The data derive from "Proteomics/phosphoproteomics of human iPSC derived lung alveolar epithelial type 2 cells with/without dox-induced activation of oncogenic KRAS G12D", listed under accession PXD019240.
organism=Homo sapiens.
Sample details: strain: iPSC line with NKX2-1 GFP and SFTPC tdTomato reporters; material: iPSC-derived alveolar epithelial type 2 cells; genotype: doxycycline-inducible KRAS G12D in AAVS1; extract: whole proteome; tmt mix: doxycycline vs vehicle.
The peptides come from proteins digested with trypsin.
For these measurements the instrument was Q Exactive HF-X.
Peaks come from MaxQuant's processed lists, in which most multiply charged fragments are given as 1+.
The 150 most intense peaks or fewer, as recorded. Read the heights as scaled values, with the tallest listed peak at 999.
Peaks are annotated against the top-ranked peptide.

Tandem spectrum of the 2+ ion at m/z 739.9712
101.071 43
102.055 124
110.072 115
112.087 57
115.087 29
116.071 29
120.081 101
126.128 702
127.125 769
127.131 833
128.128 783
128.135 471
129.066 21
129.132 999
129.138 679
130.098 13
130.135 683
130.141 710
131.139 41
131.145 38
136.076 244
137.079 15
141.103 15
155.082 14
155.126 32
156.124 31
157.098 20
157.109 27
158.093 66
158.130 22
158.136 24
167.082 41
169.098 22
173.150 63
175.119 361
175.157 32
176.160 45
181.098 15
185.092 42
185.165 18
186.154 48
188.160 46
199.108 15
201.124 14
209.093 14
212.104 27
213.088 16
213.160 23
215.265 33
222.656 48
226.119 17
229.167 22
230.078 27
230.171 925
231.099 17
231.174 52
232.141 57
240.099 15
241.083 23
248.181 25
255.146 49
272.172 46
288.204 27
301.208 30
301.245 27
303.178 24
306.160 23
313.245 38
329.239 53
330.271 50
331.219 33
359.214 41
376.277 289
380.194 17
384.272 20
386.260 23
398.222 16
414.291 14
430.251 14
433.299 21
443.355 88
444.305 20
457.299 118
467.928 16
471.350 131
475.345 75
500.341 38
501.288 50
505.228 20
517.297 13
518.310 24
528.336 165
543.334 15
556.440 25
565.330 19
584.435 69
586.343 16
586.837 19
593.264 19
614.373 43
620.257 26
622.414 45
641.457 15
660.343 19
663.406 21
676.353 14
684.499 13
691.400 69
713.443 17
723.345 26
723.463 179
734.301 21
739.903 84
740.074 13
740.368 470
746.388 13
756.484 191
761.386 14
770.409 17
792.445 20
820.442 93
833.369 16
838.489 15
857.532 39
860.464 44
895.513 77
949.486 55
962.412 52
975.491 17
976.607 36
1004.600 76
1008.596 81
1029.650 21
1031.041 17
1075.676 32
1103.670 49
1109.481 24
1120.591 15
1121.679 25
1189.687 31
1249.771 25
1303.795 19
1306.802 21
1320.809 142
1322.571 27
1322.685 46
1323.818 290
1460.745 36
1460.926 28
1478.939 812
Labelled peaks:
376.28 → y1 +K[TMT6plex]
475.35 → y2 +V
622.41 → y3 +F
723.46 → y4 +T
838.49 → y5 +D
895.51 → y6 +G
1008.60 → y7 +I
1121.68 → y8 +I
471.35 → b2 +K[TMT6plex]I
584.44 → b3 +I
641.46 → b4 +G
756.48 → b5 +D
857.53 → b6 +T
1004.60 → b7 +F
1103.67 → b8 +V
543.33 → b8-H2O 2+
330.27 → a1
443.36 → a2
556.44 → a3
976.61 → a7
1075.68 → a8
1478.94 → precursor
120.08 → immonium F
230.17 → tag ion
126.13 → reporter
127.13 → reporter
127.13 → reporter
128.13 → reporter
128.14 → reporter
129.13 → reporter
129.14 → reporter
130.14 → reporter
130.14 → reporter
131.14 → reporter
131.15 → reporter
231.17 → tag ion 13C
Plausible peptides:
  K[TMT6plex]IIGDTFVK[TMT6plex] (confidence 0.90)
Modifications: a TMT 6/10/11-plex tag on K1 and a TMT 6/10/11-plex tag on K9
Molecular formula: C64[13C]8H121N13[15N]2O17
Monoisotopic mass: 1477.9274 Da
Share of listed intensity explained: 67%
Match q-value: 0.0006
From protein: GMP synthase [glutamine-hydrolyzing] (GMPS, P49915)
Location: 338-346
Neutral mass: 1477.928 Da